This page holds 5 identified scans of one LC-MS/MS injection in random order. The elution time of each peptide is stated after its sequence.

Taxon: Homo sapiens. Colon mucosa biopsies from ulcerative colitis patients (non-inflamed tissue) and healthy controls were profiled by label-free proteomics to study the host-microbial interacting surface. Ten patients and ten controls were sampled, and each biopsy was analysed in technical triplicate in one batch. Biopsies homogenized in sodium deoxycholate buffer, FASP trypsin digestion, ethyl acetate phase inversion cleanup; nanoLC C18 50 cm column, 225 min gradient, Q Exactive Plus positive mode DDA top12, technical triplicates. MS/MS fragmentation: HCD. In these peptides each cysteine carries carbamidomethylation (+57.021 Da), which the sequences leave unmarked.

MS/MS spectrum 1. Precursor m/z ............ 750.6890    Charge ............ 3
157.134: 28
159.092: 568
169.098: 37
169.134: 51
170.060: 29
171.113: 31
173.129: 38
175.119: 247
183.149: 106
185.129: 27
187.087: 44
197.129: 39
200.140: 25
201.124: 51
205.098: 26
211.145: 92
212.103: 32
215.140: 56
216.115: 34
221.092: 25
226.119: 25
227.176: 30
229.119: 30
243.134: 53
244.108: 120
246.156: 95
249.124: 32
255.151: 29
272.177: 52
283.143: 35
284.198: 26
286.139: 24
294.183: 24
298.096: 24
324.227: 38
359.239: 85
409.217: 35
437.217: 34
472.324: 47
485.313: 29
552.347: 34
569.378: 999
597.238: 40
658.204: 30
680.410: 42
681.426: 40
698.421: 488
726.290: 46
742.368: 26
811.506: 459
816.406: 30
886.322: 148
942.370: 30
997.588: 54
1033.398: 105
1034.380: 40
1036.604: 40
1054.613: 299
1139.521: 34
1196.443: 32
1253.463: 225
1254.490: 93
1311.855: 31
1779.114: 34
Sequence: LDAHCECFYGWLEPLLAR
Match probability: 0.99
Peak identities: 175.119 [y1+]; 246.156 [y2+]; 359.239 [y3+]; 472.324 [y4+]; 569.378 [y5+]; 698.421 [y6+]; 811.506 [y7+]; 997.588 [y8+]; 1054.613 [y9+]; 229.119 [b2+]; 437.217 [b4+]; 597.238 [b5+]; 726.290 [b6+]; 886.322 [b7+]; 1033.398 [b8+]; 1196.443 [b9+]; 1253.463 [b10+]; 552.347 [y5-NH3+]; 680.410 [y6-H2O+]; 1036.604 [y9-H2O+]; 201.124 [a2+]; 409.217 [a4+]; 157.134 [internal LA-CO]; 183.149 [internal PL-CO]; 185.129 [internal LA]; 211.145 [internal PL]; 215.140 [internal LE-CO]; 216.115 [internal GW-CO]; 221.092 [internal YG]; 227.176 [internal LL]; 243.134 [internal LE]; 244.108 [internal GW]; 298.096 [internal HC]; 324.227 [internal PLL]; 159.092 [imm(W)]
Retention time: 223.9 min

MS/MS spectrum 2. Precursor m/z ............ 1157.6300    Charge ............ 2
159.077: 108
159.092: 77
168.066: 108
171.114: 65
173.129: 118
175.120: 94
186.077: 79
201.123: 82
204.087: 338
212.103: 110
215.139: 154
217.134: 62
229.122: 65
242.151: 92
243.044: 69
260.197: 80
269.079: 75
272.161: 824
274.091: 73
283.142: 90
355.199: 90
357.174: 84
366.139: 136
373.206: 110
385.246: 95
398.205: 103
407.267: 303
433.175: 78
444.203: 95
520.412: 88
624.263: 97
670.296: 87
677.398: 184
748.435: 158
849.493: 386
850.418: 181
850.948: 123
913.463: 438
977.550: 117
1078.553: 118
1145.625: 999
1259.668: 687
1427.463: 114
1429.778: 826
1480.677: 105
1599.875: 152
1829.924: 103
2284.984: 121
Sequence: SAIITNDGIGINPAQTAGNVFLK
Match probability: 0.99
Peak identities: 260.197 [y2+]; 407.267 [y3+]; 677.398 [y6+]; 748.435 [y7+]; 849.493 [y8+]; 977.550 [y9+]; 1145.625 [y11+]; 1259.668 [y12+]; 1429.778 [y14+]; 1599.875 [y16+]; 159.077 [b2+]; 272.161 [b3+]; 385.246 [b4+]; 171.114 [internal GI]; 212.103 [internal NP]; 215.139 [internal IT]; 283.142 [internal NPA]; 398.205 [internal PAQT]
Retention time: 182.8 min

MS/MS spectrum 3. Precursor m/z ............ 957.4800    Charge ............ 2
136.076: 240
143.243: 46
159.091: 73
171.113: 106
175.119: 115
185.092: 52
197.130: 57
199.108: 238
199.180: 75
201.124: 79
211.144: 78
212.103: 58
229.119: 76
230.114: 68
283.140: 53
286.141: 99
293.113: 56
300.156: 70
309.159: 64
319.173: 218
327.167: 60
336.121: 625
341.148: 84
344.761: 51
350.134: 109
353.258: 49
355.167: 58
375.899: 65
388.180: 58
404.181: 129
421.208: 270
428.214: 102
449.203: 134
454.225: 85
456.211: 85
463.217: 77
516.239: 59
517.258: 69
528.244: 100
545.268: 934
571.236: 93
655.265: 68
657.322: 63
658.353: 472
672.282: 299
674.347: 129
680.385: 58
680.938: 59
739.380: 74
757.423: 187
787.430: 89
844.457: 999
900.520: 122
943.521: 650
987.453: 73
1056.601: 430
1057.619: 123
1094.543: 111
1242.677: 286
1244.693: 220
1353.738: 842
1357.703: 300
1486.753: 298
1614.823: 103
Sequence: TPTQEDWLVSVLPEGSR
Match probability: 0.99
Peak identities: 175.119 [y1+]; 319.173 [y3+]; 545.268 [y5+]; 658.353 [y6+]; 757.423 [y7+]; 844.457 [y8+]; 943.521 [y9+]; 1056.601 [y10+]; 1242.677 [y11+]; 1357.703 [y12+]; 1486.753 [y13+]; 1614.823 [y14+]; 199.108 [b2+]; 300.156 [b3+]; 428.214 [b4+]; 672.282 [b6+]; 528.244 [y5-NH3+]; 655.265 [b6-NH3+]; 171.113 [a2+]; 211.144 [internal LP]; 212.103 [internal TQ-H2O]; 230.114 [internal TQ]; 327.167 [internal PTQ]; 456.211 [internal PTQE]; 571.236 [internal PTQED]; 159.091 [imm(W)]
Retention time: 187.2 min

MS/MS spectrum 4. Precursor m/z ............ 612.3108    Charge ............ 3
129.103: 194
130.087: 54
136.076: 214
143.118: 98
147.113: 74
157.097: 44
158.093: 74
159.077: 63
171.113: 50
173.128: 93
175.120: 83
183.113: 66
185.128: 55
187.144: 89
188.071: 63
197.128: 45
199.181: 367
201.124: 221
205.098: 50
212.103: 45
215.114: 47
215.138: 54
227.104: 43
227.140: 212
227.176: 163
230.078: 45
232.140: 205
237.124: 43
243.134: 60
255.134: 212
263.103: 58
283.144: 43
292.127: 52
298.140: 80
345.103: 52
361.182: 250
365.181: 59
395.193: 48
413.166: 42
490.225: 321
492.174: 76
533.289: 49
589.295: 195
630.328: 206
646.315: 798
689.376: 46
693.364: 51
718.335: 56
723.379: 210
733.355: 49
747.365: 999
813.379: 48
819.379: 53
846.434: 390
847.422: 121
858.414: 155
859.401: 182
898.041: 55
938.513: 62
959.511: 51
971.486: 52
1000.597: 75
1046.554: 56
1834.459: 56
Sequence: LLDDNFASIVTGVEQ(deam)GR
Match probability: 0.99
Peak identities: 175.120 [y1+]; 232.140 [y2+]; 361.182 [y3+]; 490.225 [y4+]; 589.295 [y5+]; 646.315 [y6+]; 747.365 [y7+]; 846.434 [y8+]; 959.511 [y9+]; 1046.554 [y10+]; 227.176 [b2+]; 718.335 [b6+]; 158.093 [y1-NH3+]; 215.114 [y2-NH3+]; 365.181 [y7-H2O++]; 971.486 [b9-H2O+]; 199.181 [a2+]; 129.103 [internal GV-CO]; 157.097 [internal GV]; 159.077 [internal AS]; 173.128 [internal SI-CO]; 183.113 [internal SI-H2O]; 201.124 [internal SI]; 230.078 [internal DN]; 345.103 [internal DDN]; 492.174 [internal DDNF]
Retention time: 205.1 min

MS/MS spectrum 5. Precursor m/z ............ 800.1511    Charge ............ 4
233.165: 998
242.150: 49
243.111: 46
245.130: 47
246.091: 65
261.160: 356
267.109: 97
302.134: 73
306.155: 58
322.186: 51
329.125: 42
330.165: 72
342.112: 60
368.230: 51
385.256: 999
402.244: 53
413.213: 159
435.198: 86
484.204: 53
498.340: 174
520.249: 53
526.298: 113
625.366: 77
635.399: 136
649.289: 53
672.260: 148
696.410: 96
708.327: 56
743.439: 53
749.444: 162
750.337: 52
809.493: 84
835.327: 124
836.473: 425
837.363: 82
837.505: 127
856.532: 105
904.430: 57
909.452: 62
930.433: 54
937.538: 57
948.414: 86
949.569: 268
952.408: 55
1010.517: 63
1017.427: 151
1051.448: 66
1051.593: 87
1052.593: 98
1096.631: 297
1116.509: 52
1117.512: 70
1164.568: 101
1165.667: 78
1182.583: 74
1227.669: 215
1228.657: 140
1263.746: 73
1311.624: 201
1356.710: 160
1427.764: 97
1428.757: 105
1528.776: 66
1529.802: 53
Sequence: FIVDPAHETTAELMNTAEMFLSNHIPLR
Match probability: 0.99
Peak identities: 385.256 [y3+]; 498.340 [y4+]; 635.399 [y5+]; 749.444 [y6+]; 836.473 [y7+]; 949.569 [y8+]; 1096.631 [y9+]; 1227.669 [y10+]; 1356.710 [y11+]; 1427.764 [y12+]; 1528.776 [y13+]; 261.160 [b2+]; 909.452 [b8+]; 1182.583 [b11+]; 1311.624 [b12+]; 368.230 [y3-NH3+]; 1164.568 [b11-H2O+]; 1116.509 [b20-NH3++]; 233.165 [a2+]; 245.130 [internal LM]; 246.091 [internal MN]; 267.109 [internal HE]; 302.134 [internal TAE]; 306.155 [internal PAH]; 435.198 [internal PAHE]; 1428.757 [y12+ 13C]
Retention time: 254.4 min